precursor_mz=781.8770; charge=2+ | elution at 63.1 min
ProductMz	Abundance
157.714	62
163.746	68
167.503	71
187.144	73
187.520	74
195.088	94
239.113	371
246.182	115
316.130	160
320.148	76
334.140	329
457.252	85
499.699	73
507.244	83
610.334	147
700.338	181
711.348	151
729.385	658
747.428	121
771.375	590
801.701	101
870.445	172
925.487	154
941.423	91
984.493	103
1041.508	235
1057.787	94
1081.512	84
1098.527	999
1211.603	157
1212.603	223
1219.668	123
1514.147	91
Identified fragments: 457.252 -> y(5)+, 700.338 -> y(7)+ +EN, 771.375 -> y(8)+ +A, 870.445 -> y(9)+ +V, 984.493 -> y(10)+ +N, 1041.508 -> y(11)+ +G, 1098.527 -> y(12)+ +G, 1211.603 -> y(13)+ +I, 1081.512 -> y(12)-NH3+, 334.140 -> b(3)-H2O+, 1212.603 -> y(13)+ isotope
Putative IDs:
1) YSTIGGNVAENAGGPR (90%)
Mods: none | Calculated mass: 1561.7485 Da | Precursor mass error: -5.8 ppm | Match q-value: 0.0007 | Source protein: D-lactate dehydrogenase (dld1, O67645) | Protein's organism: Aquifex aeolicus | Observed mass: 1561.739 Da

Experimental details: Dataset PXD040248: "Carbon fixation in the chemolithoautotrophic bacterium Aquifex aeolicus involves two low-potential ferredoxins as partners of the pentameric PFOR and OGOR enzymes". Sample: Aquifex aeolicus. The proteins were cleaved with trypsin. Instrument: Q Exactive (fragmentation by HCD).